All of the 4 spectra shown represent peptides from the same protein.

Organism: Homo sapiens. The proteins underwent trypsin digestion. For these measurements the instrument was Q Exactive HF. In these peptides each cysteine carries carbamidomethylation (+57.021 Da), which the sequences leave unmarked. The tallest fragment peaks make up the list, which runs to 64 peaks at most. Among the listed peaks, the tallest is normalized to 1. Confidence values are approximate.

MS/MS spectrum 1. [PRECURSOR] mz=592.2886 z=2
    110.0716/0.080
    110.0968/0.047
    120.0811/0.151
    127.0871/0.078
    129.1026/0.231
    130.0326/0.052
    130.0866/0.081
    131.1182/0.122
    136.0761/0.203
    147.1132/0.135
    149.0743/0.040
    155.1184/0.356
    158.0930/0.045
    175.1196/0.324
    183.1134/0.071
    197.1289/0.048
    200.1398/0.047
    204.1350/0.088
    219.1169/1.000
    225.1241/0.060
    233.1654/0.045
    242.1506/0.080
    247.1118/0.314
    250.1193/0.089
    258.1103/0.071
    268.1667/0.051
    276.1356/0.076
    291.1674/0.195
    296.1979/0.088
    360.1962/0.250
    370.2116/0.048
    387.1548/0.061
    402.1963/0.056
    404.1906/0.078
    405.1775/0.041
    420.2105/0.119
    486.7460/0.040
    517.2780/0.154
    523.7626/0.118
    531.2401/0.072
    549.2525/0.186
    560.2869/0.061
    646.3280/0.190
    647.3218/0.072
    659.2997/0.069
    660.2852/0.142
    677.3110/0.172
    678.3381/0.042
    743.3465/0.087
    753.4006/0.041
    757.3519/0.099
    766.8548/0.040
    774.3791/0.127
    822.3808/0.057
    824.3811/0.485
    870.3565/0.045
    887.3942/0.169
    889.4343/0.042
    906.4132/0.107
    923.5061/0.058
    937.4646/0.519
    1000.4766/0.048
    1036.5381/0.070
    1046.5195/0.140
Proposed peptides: {"M(+15.99)VLFQEESGK": 0.99}
Marked peaks:
ion	m/z
imm F	120.0811
y1-H2O	129.1026
y1-NH3	130.0866
y1	147.1132
b2-CH4SO	183.1134
y2	204.1350
a2	219.1169
b2	247.1118
int(QE)	258.1103
int(FQ)	276.1356
y3	291.1674
b3-CH4SO	296.1979
b3	360.1962
int(QEE)	387.1548
y4-H2O	402.1963
int(FQE)	405.1775
y4	420.2105
y5-H2O	531.2401
y5	549.2525
parent-CH4SO^2	560.2869
y6-H2O	659.2997
y6-NH3	660.2852
y6	677.3110
y7	824.3811
y8	937.4646
y9	1036.5381

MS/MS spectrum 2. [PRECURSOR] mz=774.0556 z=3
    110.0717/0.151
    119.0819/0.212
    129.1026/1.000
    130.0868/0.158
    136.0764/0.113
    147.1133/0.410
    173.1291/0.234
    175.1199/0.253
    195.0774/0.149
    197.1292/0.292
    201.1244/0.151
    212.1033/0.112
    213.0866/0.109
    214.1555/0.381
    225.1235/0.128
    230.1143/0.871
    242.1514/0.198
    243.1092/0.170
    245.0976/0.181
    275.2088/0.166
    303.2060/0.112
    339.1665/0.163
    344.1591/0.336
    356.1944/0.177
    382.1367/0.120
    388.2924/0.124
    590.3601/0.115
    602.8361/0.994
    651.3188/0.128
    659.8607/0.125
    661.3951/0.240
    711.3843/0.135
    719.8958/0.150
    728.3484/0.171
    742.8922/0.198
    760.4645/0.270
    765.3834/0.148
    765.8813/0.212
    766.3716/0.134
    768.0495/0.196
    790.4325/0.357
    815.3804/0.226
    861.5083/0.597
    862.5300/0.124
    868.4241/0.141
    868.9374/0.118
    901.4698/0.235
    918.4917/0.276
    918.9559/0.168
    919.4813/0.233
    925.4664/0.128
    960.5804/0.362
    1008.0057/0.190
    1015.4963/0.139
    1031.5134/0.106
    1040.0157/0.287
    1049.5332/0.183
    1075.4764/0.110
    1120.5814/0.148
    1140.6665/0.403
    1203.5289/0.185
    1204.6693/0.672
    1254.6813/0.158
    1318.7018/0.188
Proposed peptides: {"QLNQTTGKAEEAMQEASDLKK": 0.99}
Marked peaks:
ion	m/z
y1-H2O	129.1026
y1-NH3	130.0868
y1	147.1133
a2	214.1555
b2-NH3	225.1235
b2	242.1514
y2	275.2088
b3-NH3	339.1665
int(NQT)	344.1591
b3	356.1944
y3	388.2924
y5	590.3601
y6	661.3951
parent-H2O^3	768.0495
y7	790.4325
y16^2	868.4241
y8-NH3	901.4698
y8	918.4917
y17^2	918.9559
b9-NH3	925.4664
y9-H2O	1031.5134
y19^2	1040.0157
y9	1049.5332
y10	1120.5814

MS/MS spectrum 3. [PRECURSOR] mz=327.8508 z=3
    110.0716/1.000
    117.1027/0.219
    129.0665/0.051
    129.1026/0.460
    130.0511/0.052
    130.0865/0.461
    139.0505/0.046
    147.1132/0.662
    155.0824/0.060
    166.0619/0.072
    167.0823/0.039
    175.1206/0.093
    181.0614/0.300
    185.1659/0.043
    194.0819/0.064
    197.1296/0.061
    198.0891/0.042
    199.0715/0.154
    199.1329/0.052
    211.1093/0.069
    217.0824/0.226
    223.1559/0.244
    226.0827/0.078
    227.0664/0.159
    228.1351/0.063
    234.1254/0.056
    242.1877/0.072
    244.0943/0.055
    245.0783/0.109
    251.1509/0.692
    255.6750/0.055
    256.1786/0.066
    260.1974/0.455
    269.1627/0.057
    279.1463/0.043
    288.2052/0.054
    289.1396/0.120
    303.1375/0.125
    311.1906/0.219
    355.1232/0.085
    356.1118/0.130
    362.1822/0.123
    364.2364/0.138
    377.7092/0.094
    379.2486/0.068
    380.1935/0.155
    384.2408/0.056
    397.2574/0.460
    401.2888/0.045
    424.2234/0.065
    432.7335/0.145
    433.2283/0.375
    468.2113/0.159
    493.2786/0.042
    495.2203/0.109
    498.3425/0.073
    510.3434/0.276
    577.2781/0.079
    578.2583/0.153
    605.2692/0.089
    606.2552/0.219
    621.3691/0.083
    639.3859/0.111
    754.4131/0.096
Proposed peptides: {"VQDELHLK": 0.99}
Marked peaks:
ion	m/z
imm H	110.0716
y1-H2O	129.1026
y1-NH3	130.0865
y1	147.1132
y3^2	199.1329
b2-NH3	211.1093
int(DE-CO)	217.0824
int(LH-CO)	223.1559
int(DE-H2O)	227.0664
b2	228.1351
y2-H2O	242.1877
int(QD)	244.0943
int(DE)	245.0783
int(LH)	251.1509
y4^2	255.6750
y2	260.1974
y5-H2O^2	311.1906
int(ELH-H2O)	362.1822
int(LHL)	364.2364
y6^2	377.7092
y3-H2O	379.2486
int(ELH)	380.1935
y3	397.2574
y7-H2O^2	432.7335
y7-NH3^2	433.2283
int(ELHL)	493.2786
int(DELH)	495.2203
y4	510.3434
y5-H2O	621.3691
y5	639.3859
y6	754.4131

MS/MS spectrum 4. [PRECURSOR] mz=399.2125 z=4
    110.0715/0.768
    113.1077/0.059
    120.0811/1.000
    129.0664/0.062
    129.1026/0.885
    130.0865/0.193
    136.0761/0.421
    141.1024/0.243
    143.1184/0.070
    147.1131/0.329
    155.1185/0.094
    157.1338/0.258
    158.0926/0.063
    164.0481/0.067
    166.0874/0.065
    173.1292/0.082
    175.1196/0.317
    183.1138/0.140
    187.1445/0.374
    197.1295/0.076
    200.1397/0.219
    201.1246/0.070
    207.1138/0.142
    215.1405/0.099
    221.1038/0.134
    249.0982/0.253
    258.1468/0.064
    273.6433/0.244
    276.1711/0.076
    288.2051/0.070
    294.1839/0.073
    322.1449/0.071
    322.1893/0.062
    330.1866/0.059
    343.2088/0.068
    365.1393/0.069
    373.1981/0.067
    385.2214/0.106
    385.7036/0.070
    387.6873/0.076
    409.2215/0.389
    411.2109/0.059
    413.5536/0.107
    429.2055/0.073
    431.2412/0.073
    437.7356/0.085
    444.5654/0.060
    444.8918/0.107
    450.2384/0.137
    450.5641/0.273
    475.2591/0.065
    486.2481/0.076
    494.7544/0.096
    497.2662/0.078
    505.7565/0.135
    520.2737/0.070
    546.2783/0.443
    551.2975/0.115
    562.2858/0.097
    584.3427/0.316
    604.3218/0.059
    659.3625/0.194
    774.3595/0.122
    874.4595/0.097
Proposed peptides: {"NIQHLNSQIHSFR": 0.99}
Marked peaks:
ion	m/z
imm H	110.0715
imm F	120.0811
y1-NH3	158.0926
y1	175.1196
a2	200.1397
y4^2	273.6433
y2	322.1893
y5^2	330.1866
y6-NH3^2	385.7036
y3	409.2215
y10^3	413.5536
y7^2	437.7356
y8^2	494.7544
y4	546.2783
y9^2	551.2975
y5	659.3625
y7	874.4595

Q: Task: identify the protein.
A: Isoform 3 of Dystonin (DST, Q03001-3).